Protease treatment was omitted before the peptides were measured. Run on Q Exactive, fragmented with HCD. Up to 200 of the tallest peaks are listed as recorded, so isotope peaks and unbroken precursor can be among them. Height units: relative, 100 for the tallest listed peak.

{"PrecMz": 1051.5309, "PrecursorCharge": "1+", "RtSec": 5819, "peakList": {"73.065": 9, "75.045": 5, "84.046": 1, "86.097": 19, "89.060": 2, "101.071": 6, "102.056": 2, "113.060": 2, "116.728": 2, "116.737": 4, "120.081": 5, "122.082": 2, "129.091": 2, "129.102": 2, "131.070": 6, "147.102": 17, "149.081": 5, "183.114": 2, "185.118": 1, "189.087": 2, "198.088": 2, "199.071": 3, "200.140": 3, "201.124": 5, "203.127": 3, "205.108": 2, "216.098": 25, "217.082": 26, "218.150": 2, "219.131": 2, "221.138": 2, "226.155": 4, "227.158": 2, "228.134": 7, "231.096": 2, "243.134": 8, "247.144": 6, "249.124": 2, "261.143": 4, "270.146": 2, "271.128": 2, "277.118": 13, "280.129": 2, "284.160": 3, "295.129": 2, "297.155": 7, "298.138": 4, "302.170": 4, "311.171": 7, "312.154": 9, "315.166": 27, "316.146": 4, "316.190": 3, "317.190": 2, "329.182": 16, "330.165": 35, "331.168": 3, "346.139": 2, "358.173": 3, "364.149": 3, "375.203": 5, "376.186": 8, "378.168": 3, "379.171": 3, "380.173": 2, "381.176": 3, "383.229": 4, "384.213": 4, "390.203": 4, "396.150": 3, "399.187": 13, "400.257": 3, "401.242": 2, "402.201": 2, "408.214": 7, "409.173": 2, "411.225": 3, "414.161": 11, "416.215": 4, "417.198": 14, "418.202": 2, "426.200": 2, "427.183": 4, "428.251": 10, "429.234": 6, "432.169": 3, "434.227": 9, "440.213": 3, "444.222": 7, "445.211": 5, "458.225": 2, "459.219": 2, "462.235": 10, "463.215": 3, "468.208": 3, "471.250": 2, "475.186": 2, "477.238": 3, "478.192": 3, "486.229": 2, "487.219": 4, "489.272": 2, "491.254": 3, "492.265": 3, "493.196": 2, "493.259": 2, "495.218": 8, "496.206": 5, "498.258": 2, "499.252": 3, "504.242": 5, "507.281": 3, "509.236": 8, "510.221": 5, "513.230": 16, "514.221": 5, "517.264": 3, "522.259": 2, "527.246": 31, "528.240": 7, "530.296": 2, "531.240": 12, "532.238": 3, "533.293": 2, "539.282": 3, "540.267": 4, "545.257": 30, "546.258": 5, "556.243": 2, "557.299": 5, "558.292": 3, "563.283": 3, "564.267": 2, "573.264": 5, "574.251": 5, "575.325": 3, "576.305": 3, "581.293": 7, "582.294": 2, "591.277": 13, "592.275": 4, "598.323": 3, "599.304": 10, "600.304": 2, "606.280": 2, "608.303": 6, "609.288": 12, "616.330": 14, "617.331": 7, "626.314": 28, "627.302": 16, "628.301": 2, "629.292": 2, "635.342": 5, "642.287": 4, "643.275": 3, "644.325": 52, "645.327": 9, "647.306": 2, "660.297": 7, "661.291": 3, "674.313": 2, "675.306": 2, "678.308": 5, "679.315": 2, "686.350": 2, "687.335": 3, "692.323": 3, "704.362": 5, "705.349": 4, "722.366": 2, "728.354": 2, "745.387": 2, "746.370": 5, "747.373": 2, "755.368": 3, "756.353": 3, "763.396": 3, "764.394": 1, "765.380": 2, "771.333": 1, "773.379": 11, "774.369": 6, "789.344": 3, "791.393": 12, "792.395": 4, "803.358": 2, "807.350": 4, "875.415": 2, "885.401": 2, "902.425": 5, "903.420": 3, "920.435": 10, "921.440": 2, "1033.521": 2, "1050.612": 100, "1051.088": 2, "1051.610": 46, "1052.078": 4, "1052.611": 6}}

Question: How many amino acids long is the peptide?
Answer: 9 residues.

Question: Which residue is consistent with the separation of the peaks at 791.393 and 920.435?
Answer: Delta = 129.042; match: glutamate (E) (residue mass 129.043).

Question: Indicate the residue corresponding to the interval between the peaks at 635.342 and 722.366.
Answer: A residue mass of 87.032, that of serine (S), matches the observed gap of 87.024.

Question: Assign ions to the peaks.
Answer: 84.05 is imm E-H2O; 86.10 is imm L/I; 101.07 is imm Q; 102.06 is imm E; 120.08 is imm F; 183.11 is int. IS-H2O; 189.09 is a2; 198.09 is int. SQ-H2O; 200.14 is int. QV-CO; 201.12 is int. IS; 216.10 is int. SQ; 217.08 is b2; 228.13 is int. QV; 243.13 is y2-H2O; 247.14 is int. VF; 249.12 is int. FE-CO; 261.14 is y2; 277.12 is int. FE; 297.16 is int. SQV-H2O; 302.17 is a3; 311.17 is int. ISQ-H2O; 315.17 is int. SQV; 329.18 is int. ISQ; 330.17 is b3; 331.17 is b3 iso1; 358.17 is int. VFE-H2O; 375.20 is int. QVF; 376.19 is int. VFE; 390.20 is y3-H2O; 399.19 is b4-H2O; 408.21 is y3; 417.20 is b4; 418.20 is b4 iso1; 428.25 is int. ISQV; 458.23 is int. EISQ; 462.24 is int. SQVF; 489.27 is y4-H2O; 504.24 is int. QVFE; 507.28 is y4; 517.26 is a5; 527.25 is b5-H2O; 545.26 is b5; 546.26 is b5 iso1; 616.33 is a6; 617.33 is a6 iso1; 626.31 is b6-H2O; 627.30 is b6-NH3; 628.30 is b6-NH3 iso1; 635.34 is y5; 644.33 is b6; 645.33 is b6 iso1; 704.36 is y6-H2O; 705.35 is y6-NH3; 722.37 is y6; 763.40 is a7; 764.39 is a7 iso1; 773.38 is b7-H2O; 774.37 is b7-NH3; 791.39 is b7; 792.40 is b7 iso1; 902.43 is b8-H2O; 920.44 is b8; 921.44 is b8 iso1; 1033.52 is p-H2O

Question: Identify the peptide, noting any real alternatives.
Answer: SEISQVFEI (0.99)

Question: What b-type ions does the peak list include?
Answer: b2, b3, b4, b5, b6, b7 and b8.